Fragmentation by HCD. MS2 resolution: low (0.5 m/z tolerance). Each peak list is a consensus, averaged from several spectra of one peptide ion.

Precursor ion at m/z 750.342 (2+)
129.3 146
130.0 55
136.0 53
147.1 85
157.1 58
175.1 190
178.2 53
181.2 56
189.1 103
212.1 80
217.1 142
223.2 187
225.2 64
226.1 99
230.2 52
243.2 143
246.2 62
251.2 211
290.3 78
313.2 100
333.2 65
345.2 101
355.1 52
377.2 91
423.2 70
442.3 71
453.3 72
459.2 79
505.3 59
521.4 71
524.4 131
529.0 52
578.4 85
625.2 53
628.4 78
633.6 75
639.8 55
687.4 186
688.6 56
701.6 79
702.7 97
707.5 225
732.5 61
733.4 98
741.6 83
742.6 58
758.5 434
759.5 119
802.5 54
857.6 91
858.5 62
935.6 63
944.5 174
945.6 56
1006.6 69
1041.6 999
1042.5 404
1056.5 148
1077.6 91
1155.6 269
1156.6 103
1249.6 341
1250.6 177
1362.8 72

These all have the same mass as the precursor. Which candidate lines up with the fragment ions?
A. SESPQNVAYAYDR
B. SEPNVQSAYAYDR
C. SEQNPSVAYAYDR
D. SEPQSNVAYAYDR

Candidate C: SEQNPSVAYAYDR. b and y ions with a match: 10 for A, 9 for B, 16 for C and 11 for D.

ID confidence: very high, 99%
Explained peaks: 1041.6 [y9]; 758.5 [y6]; 1042.5 [y9 isotope]; 1155.6 [y10]; 175.1 [y1]; 687.4 [y5]; 944.5 [y8]; 217.1 [b2]; 524.4 [y4]; 759.5 [y6 isotope]; 1156.6 [y10 isotope]; 189.1 [a2]; 345.2 [b3]; 857.6 [y7]; 578.4 [y10++]; 741.6 [precursor-H2O++]; 459.2 [b4]; 290.3 [y2]; 453.3 [y3]; 521.4 [y9++]; 442.3 [b4-NH3]; 858.5 [y7 isotope]; 157.1 [y1-H2O]; 688.6 [y5 isotope]; 945.6 [y8 isotope]; 136.0 [imm Y]